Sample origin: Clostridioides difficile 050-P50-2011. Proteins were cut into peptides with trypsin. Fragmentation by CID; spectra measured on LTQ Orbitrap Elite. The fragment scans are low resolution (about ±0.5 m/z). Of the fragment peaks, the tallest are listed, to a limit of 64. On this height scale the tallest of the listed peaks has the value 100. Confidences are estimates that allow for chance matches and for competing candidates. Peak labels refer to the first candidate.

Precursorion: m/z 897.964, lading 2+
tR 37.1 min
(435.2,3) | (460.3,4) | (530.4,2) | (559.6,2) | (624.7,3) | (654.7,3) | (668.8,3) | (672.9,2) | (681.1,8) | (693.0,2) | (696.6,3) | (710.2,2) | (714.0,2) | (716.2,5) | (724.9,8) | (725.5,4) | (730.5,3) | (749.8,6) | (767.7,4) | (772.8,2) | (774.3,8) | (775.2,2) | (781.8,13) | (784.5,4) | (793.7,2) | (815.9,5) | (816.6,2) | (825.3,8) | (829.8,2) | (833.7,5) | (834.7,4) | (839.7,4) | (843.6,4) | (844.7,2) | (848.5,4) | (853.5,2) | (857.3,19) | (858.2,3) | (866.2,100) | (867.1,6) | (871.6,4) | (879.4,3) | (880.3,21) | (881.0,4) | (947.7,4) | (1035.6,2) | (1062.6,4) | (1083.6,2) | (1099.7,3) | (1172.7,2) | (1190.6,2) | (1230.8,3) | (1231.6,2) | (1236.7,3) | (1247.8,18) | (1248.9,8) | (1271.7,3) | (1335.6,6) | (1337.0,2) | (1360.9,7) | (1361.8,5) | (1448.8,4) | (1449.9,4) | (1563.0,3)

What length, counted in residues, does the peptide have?
Residue count: 16.

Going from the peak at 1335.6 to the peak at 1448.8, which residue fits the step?
Gap: 113.2 | Match: leucine or isoleucine (L/I) | Residue mass: 113.1

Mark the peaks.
[(460.3, "y4"), (559.6, "y5 +V"), (696.6, "y6 +H"), (833.7, "y7 +H"), (947.7, "y8 +N"), (1062.6, "y9 +D"), (1190.6, "y10 +Q"), (1247.8, "y11 +G"), (1360.9, "y12 +I"), (681.1, "y12++"), (730.5, "y13++ +V"), (774.3, "y14++ +S"), (435.2, "b4"), (848.5, "b8"), (1099.7, "b10 +NH"), (1236.7, "b11 +H"), (1335.6, "b12 +V"), (1448.8, "b13 +L"), (724.9, "b13++"), (781.8, "b14++ +L"), (825.3, "b15++ +S"), (816.6, "y7-NH3"), (1172.7, "y10-H2O"), (530.4, "b5-H2O"), (1248.9, "y11 M+1"), (1361.8, "y12 M+1"), (1449.9, "b13 M+1")]

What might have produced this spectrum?
M[Oxidation]TSVIGQDNHHVLLSK (confidence 0.99)

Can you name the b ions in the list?
b4, b8, b10, b11, b12, b13, b14 and b15.

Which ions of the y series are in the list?
y4, y5, y6, y7, y8, y9, y10, y11, y12, y13 and y14.

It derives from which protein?
P-type Ca(2+) transporter (BN1095_260025, A0A069A961), residues 462 to 477; number of other genes with the same peptide: 3.